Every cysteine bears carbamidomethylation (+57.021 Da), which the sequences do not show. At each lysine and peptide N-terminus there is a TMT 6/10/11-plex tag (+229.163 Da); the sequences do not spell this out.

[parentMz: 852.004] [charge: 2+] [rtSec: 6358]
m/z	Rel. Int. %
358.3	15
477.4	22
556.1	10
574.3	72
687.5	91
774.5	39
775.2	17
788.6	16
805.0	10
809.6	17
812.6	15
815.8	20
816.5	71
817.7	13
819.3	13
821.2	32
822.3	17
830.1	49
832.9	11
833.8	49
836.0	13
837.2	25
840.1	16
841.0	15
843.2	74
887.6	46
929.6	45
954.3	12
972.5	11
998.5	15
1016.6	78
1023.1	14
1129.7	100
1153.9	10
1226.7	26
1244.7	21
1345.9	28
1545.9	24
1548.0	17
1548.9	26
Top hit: QTDLELSPLTK
Confidence: 0.99
Other candidates: none found
PTMs: only the fixed ones | Elemental formula: C70[13C]8H133N15[15N]2O24 | Intensity explained: 62% | Bond coverage: 7 of 10 | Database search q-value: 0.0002 | Source protein: Spindle and kinetochore-associated protein 2 (SKA2, Q8WVK7) | Protein's organism: Homo sapiens
Matched peaks: y2 = 477.4; y4 = 687.5; y5 = 774.5; y6 = 887.6; y8 = 1129.7; y9 = 1244.7; y10 = 1345.9; b1 = 358.3; b3 = 574.3; b5 = 816.5; b6 = 929.6; b9 = 1226.7; b7-H2O = 998.5; y7 or b7 = 1016.6; parent-H2O 2+ = 843.2; b5 isotope = 817.7

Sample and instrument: Species of origin: Homo sapiens. Protein digestion was performed with trypsin. The fragmentation method was CID, and the measurements were made on Orbitrap Fusion Lumos. Low-resolution MS/MS; allow 0.5 m/z on fragment masses.